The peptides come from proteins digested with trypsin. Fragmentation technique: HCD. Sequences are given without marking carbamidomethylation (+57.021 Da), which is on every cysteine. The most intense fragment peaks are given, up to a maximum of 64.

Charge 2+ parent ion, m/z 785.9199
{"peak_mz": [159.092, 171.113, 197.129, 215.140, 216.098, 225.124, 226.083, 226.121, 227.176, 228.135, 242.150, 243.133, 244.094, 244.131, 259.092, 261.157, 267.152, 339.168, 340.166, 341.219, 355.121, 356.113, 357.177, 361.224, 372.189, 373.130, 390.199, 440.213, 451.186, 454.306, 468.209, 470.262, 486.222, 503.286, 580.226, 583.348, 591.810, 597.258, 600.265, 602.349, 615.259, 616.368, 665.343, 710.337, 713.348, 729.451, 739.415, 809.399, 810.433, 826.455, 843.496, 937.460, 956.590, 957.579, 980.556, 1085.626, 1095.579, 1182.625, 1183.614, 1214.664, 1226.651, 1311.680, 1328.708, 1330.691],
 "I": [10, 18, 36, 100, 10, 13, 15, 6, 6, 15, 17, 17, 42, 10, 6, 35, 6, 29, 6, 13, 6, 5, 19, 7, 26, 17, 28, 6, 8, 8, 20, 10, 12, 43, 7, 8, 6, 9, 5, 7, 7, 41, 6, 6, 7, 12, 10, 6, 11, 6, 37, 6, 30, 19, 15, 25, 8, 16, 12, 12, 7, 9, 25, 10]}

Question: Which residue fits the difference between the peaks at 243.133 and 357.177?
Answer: A difference of 114.044 is observed; it matches asparagine (N), residue mass 114.043.

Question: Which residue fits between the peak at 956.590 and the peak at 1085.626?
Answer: The gap comes to 129.036. The residue that fits is glutamate (E), residue mass 129.043.

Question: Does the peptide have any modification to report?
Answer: Nope.

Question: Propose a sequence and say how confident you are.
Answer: EINEELNILLENK
Confidence: 99%

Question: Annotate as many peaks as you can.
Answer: a2 at 215.140; int(NE-28) at 216.098; b2-18 at 225.124; int(NE-18) at 226.083; int(IL) at 227.176; int(IN) at 228.135; b2 at 243.133; int(NE) at 244.094; y2-17 at 244.131; int(EE) at 259.092; y2 at 261.157; b3-18 at 339.168; int(LNI) at 341.219; b3 at 357.177; y3-18 at 372.189; y3 at 390.199; int(LNIL) at 454.306; b4-18 at 468.209; int(ELNI) at 470.262; b4 at 486.222; y4 at 503.286; b5-18 at 597.258; b5 at 615.259; y5 at 616.368; b6-18 at 710.337; y6 at 729.451; y7 at 843.496; b8-18 at 937.460; y8 at 956.590; y9 at 1085.626; y10 at 1214.664; y11-17 at 1311.680; y11 at 1328.708

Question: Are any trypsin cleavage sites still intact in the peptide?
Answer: It has none.

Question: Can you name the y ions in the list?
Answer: y2, y3, y4, y5, y6, y7, y8, y9, y10 and y11.

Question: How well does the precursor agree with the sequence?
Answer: That is an error of +0.2 ppm, since the calculated m/z is 785.9198.

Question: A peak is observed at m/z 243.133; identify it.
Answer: Identity of m/z 243.133: b2 - the first 2 residues (EI), charge 1+.